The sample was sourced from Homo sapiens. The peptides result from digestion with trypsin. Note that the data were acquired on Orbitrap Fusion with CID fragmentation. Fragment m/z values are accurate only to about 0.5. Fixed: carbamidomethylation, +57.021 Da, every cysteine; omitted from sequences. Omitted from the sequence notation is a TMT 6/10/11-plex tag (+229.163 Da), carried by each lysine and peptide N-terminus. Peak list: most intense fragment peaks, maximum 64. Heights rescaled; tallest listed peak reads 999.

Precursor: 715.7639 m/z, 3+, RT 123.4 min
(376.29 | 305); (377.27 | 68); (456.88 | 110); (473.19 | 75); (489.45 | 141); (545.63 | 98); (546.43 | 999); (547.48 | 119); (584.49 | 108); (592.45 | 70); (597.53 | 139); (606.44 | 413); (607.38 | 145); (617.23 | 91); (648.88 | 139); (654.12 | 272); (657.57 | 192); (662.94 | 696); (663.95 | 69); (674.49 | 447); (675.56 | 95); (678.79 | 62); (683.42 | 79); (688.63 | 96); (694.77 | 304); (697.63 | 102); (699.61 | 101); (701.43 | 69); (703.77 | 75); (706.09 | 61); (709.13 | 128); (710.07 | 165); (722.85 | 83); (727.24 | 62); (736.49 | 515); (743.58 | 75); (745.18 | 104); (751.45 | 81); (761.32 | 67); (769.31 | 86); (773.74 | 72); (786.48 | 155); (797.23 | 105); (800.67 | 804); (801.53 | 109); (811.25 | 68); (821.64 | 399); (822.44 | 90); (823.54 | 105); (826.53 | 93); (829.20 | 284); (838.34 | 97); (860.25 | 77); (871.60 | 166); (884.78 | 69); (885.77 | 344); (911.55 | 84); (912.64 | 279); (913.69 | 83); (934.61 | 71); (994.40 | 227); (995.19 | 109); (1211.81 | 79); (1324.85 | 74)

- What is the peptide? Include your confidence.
  * SRPGSVVPTTLFQGIK (99%)

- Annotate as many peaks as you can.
  376.29 = y1, 377.27 = y1 iso1, 456.88 = b7²⁺, 489.45 = y2, 546.43 = y3, 547.48 = y3 iso1, 597.53 = b10-H2O²⁺, 606.44 = b10²⁺, 654.12 = b11-H2O²⁺, 662.94 = b11²⁺, 674.49 = y4, 675.56 = y4 iso1, 710.07 = parent-H2O³⁺, 736.49 = b12²⁺, 800.67 = b13²⁺, 821.64 = y5, 822.44 = y5 iso1, 829.20 = b14²⁺, 885.77 = b15²⁺, 912.64 = b7, 913.69 = b7 iso1, 934.61 = y6, 1211.81 = b10, 1324.85 = b11

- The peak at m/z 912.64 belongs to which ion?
  The identity of the m/z 912.64 peak is b7: the first 7 residues (SRPGSVV), charge 1+.

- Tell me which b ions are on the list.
  b7, b10, b11, b12, b13, b14 and b15.

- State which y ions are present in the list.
  y1, y2, y3, y4, y5 and y6.